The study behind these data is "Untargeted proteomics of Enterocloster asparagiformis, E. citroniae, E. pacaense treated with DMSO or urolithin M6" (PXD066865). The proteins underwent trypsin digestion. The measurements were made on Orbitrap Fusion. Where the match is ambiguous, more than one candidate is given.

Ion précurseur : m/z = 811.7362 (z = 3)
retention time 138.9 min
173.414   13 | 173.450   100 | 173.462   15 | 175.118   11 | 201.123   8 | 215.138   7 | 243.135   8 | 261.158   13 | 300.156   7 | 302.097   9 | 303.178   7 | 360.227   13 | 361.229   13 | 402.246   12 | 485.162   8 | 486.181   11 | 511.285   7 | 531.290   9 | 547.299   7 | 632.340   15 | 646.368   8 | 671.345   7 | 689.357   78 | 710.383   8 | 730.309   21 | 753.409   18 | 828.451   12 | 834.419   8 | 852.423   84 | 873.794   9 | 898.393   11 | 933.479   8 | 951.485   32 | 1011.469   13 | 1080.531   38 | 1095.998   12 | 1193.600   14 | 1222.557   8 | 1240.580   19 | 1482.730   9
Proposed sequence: ADDPSPFPALTQIEVYGTEVQR
P(correct): 0.99
Close rivals: -
Modified residues: none | Elemental formula: C108H165N27O37 | Error: +0.3 ppm | Cleavages seen: 15 of 21 | Source protein: Carbohydrate-binding protein (CLOSTASPAR_04511, C0D5G5) | Location: 243-264 | Precursor neutral mass: 2432.187 Da | Order not shown by the fragments: A1-D3, P4-S5, P6-F7, P8-A9, T11-Q12
Peaks accounted for:
y(1)+ 175.118
internal LT 215.138
internal IE 243.135
b(3)+ 302.097
y(2)+ 303.178
y(3)+ 402.246
b(5)+ 486.181
internal PALTQ 511.285
y(4)+ 531.290
y(5)+ 632.340
y(6)-H2O+ 671.345
y(6)+ 689.357
b(7)+ 730.309
y(7)-H2O+ 834.419
y(7)+ 852.423
b(9)+ 898.393
y(8)-H2O+ 933.479
y(8)+ 951.485
b(10)+ 1011.469
y(9)+ 1080.531
y(10)+ 1193.600
b(12)-H2O+ 1222.557
b(12)+ 1240.580
b(14)+ 1482.730